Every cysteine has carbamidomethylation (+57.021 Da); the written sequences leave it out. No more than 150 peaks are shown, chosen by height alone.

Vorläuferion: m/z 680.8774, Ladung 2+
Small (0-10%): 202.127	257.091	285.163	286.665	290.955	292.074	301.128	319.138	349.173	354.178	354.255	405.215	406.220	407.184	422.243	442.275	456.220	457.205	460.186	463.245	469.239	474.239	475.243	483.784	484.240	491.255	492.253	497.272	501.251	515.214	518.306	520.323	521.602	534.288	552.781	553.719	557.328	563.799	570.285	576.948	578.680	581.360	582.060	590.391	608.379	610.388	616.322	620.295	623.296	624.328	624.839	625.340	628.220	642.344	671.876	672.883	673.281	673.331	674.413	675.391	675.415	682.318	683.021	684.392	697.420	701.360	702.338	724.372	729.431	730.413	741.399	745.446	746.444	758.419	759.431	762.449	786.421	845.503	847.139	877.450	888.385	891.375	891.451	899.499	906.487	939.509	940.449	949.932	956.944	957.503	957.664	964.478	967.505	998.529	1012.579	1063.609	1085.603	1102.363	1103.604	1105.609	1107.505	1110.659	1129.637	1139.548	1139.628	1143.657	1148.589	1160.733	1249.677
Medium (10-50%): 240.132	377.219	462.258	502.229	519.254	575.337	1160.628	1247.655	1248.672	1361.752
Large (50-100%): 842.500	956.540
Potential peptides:
1. ISGFNPAVLLDSK (confidence 99%)
Mods: none
Monoisotopic mass: 1359.7398 Da
Error: +0.3 ppm
Explained intensity: 49%
Stretches of unproven order: D11-K13
Interpreted peaks: 240.132 (b3-H2O); 319.138 (internal GFN); 349.173 (y3); 377.219 (a4); 405.215 (b4); 406.220 (b4 M+1); 462.258 (y4); 501.251 (b5-H2O); 502.229 (b5-NH3); 519.254 (b5); 557.328 (y5-H2O); 575.337 (y5); 624.328 (y12^2+); 671.876 (p-H2O^2+); 674.413 (y6); 745.446 (y7); 758.419 (a8); 786.421 (b8); 842.500 (y8); 899.499 (b9); 939.509 (y9-NH3); 956.540 (y9); 1012.579 (b10); 1085.603 (y10-H2O); 1103.604 (y10); 1160.628 (y11); 1247.655 (y12)

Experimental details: The sample under study is from Flavobacterium johnsoniae. Experimental condition: medium: CYE medium. Protein cleavage by trypsin. The instrument in this experiment was timsTOF Pro.